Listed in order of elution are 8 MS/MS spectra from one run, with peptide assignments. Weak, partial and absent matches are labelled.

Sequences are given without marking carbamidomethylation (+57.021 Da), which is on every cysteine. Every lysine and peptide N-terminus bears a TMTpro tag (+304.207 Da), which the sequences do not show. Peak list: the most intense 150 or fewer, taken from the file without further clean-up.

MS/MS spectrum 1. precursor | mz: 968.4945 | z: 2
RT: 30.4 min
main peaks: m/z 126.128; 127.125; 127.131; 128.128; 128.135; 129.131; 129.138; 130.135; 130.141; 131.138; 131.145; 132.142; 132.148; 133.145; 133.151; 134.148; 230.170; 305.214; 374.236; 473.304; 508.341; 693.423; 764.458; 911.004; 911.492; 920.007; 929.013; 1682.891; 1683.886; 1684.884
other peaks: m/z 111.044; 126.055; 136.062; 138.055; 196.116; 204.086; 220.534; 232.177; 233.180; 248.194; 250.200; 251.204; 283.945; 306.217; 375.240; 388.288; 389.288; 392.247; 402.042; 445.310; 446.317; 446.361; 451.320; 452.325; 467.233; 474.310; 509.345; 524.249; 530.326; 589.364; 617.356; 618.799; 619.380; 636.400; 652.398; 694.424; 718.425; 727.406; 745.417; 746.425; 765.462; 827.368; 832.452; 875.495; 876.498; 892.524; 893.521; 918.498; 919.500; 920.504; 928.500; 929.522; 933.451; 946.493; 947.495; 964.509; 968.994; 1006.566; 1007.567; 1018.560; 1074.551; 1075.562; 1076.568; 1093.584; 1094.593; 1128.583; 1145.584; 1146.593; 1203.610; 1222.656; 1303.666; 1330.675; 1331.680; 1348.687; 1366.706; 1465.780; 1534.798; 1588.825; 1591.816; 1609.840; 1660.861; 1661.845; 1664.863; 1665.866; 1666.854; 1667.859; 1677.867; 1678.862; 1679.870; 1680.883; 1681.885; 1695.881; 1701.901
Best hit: none found

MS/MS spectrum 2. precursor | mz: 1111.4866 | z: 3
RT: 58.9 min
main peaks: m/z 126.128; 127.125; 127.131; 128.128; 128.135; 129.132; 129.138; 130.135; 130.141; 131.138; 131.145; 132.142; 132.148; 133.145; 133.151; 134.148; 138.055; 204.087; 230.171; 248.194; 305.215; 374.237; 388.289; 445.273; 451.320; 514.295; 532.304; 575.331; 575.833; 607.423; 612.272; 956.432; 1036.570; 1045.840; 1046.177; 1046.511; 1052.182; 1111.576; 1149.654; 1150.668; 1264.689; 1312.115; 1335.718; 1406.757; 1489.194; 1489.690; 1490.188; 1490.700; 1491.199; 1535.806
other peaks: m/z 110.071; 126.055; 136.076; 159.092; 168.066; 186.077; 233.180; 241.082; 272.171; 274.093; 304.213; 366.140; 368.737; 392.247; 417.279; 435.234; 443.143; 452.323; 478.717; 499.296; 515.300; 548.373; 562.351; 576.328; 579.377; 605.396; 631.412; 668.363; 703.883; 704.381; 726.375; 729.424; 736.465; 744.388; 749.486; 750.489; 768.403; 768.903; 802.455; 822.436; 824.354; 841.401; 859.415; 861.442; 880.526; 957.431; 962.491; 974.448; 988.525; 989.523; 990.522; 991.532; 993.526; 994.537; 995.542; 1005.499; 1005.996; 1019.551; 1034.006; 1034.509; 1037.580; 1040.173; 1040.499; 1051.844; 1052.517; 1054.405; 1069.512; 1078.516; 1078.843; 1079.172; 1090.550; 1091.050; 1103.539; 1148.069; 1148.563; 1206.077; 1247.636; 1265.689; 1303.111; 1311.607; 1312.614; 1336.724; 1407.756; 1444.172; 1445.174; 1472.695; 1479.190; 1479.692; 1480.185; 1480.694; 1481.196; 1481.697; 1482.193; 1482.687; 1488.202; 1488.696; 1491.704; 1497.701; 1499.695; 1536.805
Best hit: no confident match

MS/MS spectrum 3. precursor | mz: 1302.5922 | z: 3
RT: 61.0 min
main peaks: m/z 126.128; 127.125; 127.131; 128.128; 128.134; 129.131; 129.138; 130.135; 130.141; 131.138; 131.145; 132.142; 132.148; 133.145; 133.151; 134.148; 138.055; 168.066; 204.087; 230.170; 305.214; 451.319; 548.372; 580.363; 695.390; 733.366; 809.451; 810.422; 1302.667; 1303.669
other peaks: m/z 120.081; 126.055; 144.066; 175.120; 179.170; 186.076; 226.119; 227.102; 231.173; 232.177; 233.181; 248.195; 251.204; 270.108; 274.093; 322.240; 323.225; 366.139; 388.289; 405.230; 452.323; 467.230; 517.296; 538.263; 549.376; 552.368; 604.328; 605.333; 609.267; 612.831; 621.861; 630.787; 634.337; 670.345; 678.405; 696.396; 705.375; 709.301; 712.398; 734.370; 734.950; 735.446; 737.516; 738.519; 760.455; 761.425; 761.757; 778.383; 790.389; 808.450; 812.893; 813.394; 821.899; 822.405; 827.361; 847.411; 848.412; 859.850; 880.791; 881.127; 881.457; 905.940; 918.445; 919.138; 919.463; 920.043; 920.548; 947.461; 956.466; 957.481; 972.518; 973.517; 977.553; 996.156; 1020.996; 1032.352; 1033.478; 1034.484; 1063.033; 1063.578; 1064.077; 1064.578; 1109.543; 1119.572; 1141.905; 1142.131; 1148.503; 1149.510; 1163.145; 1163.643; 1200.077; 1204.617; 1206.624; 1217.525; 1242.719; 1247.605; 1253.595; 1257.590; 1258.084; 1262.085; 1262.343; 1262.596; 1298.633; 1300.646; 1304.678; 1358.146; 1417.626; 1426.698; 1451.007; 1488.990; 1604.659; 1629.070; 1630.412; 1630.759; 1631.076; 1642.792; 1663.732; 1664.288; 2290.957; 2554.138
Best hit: KCEES[Phospho]DSESPATFSTEEPSFYPCTK, 90%
Fragment matches:
| m/z | ion |
|---|---|
| 451.319 | y1 |
| 552.368 | y2 |
| 712.398 | y3 |
| 809.451 | y4 |
| 405.230 | y4^2 |
| 972.518 | y5 |
| 1119.572 | y6 |
| 1206.624 | y7 |
| 737.516 | b1 |
| 612.831 | b5-98^2 |
| 670.345 | b6-98^2 |
| 778.383 | b8-98^2 |
| 1642.792 | b9-98 |
| 821.899 | b9-98^2 |
| 905.940 | b11-98^2 |
| 956.466 | b12-98^2 |
| 120.081 | Imm-F |
| 305.214 | tag ion |
| 126.128 | tag reporter |
| 127.125 | tag reporter |
| 127.131 | tag reporter |
| 128.128 | tag reporter |
| 128.134 | tag reporter |
| 129.131 | tag reporter |
| 129.138 | tag reporter |
| 130.135 | tag reporter |
| 130.141 | tag reporter |
| 131.138 | tag reporter |
| 131.145 | tag reporter |
| 132.142 | tag reporter |
| 132.148 | tag reporter |
| 133.145 | tag reporter |
| 133.151 | tag reporter |
| 134.148 | tag reporter |
| 452.323 | y1 iso1 |
| 738.519 | b1 iso1 |
| 822.405 | b9-98^2 iso1 |
| 973.517 | y5 iso1 |

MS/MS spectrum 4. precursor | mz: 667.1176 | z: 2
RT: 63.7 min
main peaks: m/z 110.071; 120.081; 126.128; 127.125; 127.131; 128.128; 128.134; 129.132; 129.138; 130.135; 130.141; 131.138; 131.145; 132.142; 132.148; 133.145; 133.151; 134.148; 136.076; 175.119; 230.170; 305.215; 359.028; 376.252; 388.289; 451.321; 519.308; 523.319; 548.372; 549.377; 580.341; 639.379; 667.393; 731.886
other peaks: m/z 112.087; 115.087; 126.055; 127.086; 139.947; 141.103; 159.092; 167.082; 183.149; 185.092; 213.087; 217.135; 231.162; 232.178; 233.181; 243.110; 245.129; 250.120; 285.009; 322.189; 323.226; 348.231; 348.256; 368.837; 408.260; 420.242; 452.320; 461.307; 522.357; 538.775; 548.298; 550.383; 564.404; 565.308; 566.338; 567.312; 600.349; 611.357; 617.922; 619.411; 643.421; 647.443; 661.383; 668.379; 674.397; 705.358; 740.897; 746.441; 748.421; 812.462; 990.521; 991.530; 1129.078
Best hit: no reliable match

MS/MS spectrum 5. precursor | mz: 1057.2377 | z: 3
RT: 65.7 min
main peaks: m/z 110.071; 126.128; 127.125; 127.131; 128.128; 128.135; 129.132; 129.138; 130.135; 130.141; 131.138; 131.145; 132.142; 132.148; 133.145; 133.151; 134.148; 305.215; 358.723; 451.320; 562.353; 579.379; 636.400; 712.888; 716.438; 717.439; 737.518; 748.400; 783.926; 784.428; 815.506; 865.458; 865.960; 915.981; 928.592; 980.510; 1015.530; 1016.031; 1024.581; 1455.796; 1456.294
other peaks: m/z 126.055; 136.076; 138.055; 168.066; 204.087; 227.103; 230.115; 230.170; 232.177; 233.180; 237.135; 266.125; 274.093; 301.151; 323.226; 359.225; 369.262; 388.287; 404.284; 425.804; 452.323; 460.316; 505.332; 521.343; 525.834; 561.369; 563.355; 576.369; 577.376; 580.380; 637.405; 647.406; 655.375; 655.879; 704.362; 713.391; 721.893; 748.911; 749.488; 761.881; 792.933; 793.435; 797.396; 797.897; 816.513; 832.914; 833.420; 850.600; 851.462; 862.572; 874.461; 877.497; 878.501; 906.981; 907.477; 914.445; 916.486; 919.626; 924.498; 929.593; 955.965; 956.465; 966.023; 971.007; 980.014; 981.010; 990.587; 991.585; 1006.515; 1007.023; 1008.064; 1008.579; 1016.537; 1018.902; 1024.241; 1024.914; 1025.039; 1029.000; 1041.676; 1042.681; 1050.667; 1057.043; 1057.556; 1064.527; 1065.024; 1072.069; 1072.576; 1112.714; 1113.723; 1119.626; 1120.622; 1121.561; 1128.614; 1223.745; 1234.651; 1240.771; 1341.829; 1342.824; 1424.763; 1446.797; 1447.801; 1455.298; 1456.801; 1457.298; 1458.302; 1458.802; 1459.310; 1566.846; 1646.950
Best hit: unidentified

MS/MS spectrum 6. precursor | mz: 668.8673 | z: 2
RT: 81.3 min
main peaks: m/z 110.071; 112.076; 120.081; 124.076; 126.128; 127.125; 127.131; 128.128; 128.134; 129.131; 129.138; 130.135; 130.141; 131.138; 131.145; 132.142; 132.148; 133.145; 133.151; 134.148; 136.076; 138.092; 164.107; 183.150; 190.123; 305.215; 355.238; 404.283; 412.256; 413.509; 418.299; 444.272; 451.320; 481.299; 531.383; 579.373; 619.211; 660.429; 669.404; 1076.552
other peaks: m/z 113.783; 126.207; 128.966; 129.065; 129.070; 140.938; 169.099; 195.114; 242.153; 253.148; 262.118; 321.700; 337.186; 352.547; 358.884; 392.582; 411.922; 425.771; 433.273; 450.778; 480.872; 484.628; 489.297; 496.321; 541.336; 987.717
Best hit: not identified

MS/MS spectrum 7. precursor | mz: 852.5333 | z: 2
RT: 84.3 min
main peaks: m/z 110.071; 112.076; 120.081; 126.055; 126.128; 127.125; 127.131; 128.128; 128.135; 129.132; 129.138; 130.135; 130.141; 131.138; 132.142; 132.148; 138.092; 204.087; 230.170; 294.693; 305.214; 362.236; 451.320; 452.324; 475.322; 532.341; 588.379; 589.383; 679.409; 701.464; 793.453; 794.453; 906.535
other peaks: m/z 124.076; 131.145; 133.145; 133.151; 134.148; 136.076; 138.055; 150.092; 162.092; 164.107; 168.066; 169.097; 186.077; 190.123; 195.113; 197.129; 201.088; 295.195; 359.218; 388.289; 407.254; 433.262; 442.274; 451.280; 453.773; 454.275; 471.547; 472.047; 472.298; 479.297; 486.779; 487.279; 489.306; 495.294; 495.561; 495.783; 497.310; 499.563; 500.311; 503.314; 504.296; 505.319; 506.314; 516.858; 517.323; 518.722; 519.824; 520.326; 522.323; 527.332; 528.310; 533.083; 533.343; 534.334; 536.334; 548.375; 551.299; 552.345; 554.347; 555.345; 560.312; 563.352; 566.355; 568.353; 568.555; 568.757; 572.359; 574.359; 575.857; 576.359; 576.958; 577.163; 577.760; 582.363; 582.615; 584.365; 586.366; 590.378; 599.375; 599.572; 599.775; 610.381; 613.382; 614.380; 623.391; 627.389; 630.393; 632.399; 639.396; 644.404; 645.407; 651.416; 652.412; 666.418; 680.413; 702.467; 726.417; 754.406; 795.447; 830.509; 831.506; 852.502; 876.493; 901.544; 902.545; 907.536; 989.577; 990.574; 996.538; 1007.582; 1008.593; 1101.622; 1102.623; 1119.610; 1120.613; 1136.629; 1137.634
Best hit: none found

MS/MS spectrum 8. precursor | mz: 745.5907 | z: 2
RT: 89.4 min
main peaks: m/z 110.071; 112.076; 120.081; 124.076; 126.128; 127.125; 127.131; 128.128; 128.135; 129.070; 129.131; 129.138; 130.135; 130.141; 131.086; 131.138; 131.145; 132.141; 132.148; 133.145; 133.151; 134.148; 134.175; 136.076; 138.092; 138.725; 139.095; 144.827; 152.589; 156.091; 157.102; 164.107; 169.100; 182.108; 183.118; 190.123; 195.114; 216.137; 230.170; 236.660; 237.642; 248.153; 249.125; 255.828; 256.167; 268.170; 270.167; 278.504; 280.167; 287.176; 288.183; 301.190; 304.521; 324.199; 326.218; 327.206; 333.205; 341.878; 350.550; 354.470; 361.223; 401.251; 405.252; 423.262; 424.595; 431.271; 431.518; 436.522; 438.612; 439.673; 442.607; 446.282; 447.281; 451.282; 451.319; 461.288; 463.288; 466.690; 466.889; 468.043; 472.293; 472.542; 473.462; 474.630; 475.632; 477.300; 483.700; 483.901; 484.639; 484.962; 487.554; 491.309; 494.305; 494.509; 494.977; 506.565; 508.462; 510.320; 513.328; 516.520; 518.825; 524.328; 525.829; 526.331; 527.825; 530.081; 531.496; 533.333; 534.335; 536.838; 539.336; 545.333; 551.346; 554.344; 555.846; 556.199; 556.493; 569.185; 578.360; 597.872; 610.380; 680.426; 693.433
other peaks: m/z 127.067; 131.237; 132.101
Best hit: not identified

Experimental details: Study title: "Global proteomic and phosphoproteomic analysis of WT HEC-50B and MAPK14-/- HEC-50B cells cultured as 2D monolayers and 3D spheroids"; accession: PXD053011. The sample was sourced from Homo sapiens. Sample conditions: strain: HEC-50B; material: cells; time: 12 days culture; extract: phosphopeptides (Fe-NTA enrichment); mixed conditions: wild type and MAPK14 knockout, 2D monolayer and 3D spheroid; fraction: 3. The peptides come from proteins digested with trypsin. The fragmentation method was HCD, and the measurements were made on Orbitrap Exploris 480.